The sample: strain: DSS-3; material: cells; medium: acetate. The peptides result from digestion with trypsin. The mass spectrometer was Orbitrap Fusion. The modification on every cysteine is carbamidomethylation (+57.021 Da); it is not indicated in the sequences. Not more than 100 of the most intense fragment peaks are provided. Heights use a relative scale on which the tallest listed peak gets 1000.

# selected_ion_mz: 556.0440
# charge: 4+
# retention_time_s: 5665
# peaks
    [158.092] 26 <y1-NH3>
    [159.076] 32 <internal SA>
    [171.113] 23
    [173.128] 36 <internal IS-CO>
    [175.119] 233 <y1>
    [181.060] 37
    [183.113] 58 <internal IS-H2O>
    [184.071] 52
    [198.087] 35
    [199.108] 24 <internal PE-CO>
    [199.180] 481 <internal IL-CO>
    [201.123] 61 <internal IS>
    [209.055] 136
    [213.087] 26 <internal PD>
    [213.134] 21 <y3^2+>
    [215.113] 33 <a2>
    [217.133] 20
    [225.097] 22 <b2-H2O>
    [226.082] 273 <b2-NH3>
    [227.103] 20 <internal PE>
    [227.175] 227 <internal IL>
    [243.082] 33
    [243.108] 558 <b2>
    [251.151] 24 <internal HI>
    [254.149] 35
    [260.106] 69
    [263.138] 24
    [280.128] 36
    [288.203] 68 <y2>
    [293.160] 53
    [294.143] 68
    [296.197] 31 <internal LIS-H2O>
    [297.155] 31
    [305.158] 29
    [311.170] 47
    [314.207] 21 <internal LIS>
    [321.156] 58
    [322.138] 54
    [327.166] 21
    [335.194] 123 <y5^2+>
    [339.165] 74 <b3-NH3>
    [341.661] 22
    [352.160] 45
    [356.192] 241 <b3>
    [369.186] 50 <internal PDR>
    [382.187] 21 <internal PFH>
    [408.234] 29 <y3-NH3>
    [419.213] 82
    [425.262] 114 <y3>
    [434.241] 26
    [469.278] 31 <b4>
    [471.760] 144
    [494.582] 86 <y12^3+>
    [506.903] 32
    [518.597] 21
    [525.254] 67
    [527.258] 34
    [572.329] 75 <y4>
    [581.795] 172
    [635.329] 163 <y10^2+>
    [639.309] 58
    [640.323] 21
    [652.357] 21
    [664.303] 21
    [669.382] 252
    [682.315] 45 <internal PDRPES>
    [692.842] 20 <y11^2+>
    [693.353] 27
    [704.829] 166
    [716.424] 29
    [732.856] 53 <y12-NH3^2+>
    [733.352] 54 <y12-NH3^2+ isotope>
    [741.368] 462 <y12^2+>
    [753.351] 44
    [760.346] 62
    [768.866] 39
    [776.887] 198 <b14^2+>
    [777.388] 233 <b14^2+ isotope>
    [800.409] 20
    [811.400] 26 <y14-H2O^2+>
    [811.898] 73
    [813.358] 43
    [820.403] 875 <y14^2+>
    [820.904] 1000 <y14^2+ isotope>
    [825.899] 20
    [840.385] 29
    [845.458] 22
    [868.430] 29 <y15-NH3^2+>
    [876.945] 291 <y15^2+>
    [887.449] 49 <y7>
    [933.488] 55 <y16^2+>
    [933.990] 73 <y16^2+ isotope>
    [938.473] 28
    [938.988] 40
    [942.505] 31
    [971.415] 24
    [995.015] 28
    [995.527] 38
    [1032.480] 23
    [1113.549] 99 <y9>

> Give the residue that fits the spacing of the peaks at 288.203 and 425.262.
Measured gap 137.059 versus residue mass 137.059: a match to histidine (H).

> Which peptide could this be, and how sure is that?
1. NQILISAPDRPESMPFHIR (prob. 0.99)

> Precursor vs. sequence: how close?
Referenced to the computed m/z of 556.0441, the error is -0.2 ppm.

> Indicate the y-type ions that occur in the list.
y1, y2, y3, y4, y5, y7, y9, y10, y11, y12, y14, y15 and y16.